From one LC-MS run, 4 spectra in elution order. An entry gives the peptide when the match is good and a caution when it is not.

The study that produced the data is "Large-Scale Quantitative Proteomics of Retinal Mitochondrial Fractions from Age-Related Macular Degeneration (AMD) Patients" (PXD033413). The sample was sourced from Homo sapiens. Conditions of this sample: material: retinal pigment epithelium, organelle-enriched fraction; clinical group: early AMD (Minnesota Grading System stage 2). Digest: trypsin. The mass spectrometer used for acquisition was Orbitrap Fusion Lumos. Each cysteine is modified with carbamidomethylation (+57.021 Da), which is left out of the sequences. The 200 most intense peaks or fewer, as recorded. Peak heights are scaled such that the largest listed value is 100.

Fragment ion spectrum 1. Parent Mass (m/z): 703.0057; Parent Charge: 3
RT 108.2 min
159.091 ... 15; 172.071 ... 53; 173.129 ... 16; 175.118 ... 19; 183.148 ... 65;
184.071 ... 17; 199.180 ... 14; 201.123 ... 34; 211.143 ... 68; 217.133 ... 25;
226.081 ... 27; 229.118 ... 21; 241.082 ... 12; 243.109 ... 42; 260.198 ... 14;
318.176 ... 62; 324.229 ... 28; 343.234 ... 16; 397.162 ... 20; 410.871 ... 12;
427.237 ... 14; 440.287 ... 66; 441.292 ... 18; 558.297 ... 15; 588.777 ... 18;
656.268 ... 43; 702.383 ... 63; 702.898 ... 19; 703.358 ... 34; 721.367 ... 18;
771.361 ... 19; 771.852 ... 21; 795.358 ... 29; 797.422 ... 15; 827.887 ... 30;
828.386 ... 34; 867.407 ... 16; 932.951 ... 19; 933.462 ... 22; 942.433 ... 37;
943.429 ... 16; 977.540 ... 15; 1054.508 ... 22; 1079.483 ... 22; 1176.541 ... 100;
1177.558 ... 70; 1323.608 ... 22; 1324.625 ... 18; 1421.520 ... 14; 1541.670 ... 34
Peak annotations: 175.12: y1 +R | 318.18: y2 +E(+14.02) | 795.36: y6 | 942.43: y7 +F | 1079.48: y8 +H | 1176.54: y9 +P | 588.78: y9 2+ | 1323.61: y10 +F | 1541.67: y12 +MS | 827.89: y13 2+ +I | 932.95: y15 2+ +PI | 172.07: b2 +NG | 243.11: b3 +A | 226.08: b3-NH3 | 183.15: internal PI-CO | 211.14: internal PI | 324.23: internal PII | 828.39: y13 2+ isotope | 943.43: y7 isotope
Candidate peptides:
#1 NGAPIIMSFPHFYQADE(+14.02)R 0.90

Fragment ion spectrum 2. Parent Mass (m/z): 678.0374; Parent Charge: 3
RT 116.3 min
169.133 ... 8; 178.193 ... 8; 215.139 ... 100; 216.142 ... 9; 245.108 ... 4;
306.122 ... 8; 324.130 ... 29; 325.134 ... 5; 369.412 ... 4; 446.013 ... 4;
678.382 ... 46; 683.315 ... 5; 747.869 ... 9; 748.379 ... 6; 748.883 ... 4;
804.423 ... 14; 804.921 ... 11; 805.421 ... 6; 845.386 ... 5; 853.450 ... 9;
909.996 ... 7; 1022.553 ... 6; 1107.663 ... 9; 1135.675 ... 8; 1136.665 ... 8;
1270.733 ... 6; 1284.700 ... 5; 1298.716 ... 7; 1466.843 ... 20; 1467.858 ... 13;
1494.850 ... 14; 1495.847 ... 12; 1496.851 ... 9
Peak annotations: 215.14: y2 +PV | 324.13: b3 +EGH | 683.32: b6 +PVY | 747.87: b13 2+ | 804.42: b14 2+ +I | 1107.66: y10-NH3 | 306.12: b3-H2O | 216.14: y2 isotope | 325.13: b3 isotope | 804.92: b14 2+ isotope | 805.42: b14 2+ 2nd isotope
Candidate peptides:
#1 EGHPVYPQLRPGYIPIPV 0.90

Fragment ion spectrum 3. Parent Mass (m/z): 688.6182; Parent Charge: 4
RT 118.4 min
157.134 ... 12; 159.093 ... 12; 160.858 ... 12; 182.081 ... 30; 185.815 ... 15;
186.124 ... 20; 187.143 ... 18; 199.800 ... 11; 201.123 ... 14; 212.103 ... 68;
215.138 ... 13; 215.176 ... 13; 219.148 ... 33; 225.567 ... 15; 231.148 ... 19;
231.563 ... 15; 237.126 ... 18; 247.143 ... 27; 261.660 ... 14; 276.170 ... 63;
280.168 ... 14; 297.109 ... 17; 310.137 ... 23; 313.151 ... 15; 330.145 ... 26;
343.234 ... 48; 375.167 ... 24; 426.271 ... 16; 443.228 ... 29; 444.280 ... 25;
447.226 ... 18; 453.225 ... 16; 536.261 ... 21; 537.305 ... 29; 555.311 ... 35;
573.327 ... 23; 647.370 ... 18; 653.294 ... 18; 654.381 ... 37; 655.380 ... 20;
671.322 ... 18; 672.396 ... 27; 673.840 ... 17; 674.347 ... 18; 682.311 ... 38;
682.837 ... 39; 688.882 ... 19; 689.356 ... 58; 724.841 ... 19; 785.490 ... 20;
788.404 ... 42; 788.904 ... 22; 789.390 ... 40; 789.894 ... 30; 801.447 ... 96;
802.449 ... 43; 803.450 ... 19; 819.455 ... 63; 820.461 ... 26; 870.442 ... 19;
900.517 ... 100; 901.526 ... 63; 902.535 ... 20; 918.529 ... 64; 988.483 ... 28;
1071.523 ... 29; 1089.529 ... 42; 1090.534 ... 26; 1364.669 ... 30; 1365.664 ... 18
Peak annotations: none
Candidate peptides: no reliable match

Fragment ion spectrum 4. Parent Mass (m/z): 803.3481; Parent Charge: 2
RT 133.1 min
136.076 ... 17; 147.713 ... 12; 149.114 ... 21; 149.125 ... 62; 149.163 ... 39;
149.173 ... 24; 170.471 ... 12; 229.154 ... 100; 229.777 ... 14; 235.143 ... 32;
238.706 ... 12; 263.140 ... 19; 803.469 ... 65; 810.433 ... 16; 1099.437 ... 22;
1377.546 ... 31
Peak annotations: 229.15: y2 +PI | 1099.44: b10 | 1377.55: b12 +FM
Candidate peptides:
#1 GDVDMSEVEHFMPI 0.60
#2 something else 0.40